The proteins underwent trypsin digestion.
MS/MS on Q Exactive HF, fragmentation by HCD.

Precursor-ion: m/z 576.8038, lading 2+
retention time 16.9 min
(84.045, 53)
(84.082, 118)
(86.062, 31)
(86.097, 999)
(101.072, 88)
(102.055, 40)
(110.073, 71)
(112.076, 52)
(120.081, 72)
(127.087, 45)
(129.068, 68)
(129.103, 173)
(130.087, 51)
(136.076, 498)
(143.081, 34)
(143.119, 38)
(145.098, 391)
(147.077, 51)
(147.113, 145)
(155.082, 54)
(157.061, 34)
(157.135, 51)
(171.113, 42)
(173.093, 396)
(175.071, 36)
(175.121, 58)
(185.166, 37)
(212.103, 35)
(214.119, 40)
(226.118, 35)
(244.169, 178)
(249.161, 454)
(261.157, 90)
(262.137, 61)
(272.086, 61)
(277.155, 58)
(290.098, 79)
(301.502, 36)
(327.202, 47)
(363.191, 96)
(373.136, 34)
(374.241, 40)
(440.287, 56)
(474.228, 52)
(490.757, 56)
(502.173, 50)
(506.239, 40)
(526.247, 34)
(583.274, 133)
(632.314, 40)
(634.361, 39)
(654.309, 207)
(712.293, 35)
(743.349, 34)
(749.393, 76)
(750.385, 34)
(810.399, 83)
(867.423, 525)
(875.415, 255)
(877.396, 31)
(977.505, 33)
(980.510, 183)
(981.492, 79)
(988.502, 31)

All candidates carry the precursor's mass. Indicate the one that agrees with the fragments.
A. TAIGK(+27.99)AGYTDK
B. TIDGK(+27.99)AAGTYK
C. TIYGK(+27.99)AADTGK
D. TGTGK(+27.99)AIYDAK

Best fit: A
Totals of matched b and y ions: 11 for A, 1 for B, 1 for C and 1 for D.

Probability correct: 0.90
Peaks accounted for: 84.08 [K-17 immonium] | 86.10 [L/I immonium] | 129.10 [y1-18] | 130.09 [y1-17] | 136.08 [Y immonium] | 143.12 [int IG-28] | 145.10 [a2] | 147.11 [y1] | 155.08 [b2-18] | 171.11 [int IG] | 173.09 [b2] | 214.12 [int GK(+27.99)] | 262.14 [y2] | 277.16 [b6-17^2] | 327.20 [int IGK(+27.99)] | 363.19 [y3] | 490.76 [y9^2] | 526.25 [y4] | 583.27 [y5] | 654.31 [y6] | 810.40 [y7] | 867.42 [y8] | 980.51 [y9]